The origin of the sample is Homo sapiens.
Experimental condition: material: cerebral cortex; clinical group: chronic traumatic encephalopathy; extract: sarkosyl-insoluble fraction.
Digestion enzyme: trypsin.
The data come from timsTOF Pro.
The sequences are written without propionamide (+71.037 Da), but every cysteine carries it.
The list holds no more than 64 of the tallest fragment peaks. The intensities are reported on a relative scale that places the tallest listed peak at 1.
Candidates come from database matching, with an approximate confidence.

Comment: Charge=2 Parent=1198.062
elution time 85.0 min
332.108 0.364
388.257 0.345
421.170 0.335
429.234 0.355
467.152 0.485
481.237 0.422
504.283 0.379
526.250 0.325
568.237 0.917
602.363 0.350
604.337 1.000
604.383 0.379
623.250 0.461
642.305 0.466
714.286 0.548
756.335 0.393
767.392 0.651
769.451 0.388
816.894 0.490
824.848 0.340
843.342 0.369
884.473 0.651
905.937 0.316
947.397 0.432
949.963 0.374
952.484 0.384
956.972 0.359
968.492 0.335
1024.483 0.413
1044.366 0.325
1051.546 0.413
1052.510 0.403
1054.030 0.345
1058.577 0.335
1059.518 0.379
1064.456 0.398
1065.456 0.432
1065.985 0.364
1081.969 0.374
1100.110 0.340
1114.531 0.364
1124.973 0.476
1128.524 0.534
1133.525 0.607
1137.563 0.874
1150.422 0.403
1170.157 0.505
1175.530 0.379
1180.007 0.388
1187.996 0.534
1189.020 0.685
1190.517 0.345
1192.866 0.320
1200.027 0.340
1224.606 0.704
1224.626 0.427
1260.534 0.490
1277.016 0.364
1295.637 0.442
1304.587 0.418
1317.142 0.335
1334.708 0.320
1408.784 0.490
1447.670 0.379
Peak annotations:
388.257: y3
421.170: int. EQY
568.237: b5
604.337: y5
767.392: y6
843.342: b7
905.937: y16-17^2+
949.963: y17^2+
1024.483: y8
1137.563: y9
1224.606: y10
1295.637: y11
Proposed peptide: YEFGACTGSLASLEQYSEQLK
Probability correct: 99%
Elemental formula: C105H159N25O37S
Cleavages seen: 10 of 20
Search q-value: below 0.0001
Measured neutral mass: 2394.109 Da